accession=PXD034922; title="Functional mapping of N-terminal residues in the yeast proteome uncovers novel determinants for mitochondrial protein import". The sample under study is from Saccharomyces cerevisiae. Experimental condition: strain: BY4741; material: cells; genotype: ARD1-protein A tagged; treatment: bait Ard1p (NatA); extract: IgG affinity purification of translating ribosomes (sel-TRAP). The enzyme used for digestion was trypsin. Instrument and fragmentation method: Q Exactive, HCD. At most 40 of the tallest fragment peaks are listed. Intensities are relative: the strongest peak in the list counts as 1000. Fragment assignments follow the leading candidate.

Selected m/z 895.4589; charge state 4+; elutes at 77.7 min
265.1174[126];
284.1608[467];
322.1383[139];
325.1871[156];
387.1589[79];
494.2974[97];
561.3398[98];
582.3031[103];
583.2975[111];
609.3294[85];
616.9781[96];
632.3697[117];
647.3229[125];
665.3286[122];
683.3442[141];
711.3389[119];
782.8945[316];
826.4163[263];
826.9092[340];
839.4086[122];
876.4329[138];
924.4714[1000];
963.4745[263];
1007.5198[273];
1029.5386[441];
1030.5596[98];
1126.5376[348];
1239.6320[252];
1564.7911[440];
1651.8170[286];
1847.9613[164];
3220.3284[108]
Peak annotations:
265.1174 → b2+
284.1608 → int(PVS)
322.1383 → b3+
325.1871 → int(PNL)
494.2974 → int(PLPVS)
561.3398 → y5+
582.3031 → b5+
632.3697 → y6+
665.3286 → b6-H2O+
683.3442 → b6+
782.8945 → y14++
826.4163 → y15++
876.4329 → y8+
924.4714 → y17++
963.4745 → y9+
1007.5198 → b9+
1029.5386 → y19++
1126.5376 → y10+
1239.6320 → y11+
1564.7911 → y14+
1651.8170 → y15+
1847.9613 → y17+
Likeliest peptide: TYGFLTPNLWAEQPLPVSPLDIYSDEASAQKK (prob. 0.90)
Molecular formula: C165H248N38O51
Calculated mass: 3577.7981 Da
Precursor error: +2.4 ppm
Bonds covered: 15 of 31
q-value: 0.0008
Species: Saccharomyces cerevisiae
Order not shown by the fragments: T1-Y2, F4-L5, P7-L9, W10-Q13, P14-L15, P16-V17, P19-D21, D25-E26, S28-K32